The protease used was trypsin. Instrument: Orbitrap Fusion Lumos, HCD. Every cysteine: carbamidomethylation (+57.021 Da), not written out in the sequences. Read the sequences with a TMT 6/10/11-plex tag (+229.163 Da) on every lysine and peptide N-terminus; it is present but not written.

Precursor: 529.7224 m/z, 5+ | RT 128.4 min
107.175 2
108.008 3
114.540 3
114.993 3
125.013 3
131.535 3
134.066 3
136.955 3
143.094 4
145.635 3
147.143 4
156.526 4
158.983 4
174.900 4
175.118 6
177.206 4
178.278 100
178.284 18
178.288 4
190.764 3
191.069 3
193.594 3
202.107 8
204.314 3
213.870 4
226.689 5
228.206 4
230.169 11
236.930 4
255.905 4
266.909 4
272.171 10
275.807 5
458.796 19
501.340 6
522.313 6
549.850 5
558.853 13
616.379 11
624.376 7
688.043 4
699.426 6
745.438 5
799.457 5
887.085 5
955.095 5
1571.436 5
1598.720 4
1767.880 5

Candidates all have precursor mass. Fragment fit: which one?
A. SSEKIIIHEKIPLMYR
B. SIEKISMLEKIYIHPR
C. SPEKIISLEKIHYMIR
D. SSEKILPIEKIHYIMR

Pick B, SIEKISMLEKIYIHPR.

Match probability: 99%
Marked peaks: 175.12 (y1) | 230.17 (whole tag) | 272.17 (y2) | 458.80 (b4^2+) | 522.31 (y4) | 549.85 (b6-18^2+) | 558.85 (b6^2+) | 616.38 (b10^3+) | 624.38 (b7^2+) | 699.43 (y9^2+) | 745.44 (b9^2+) | 799.46 (y11-18^2+)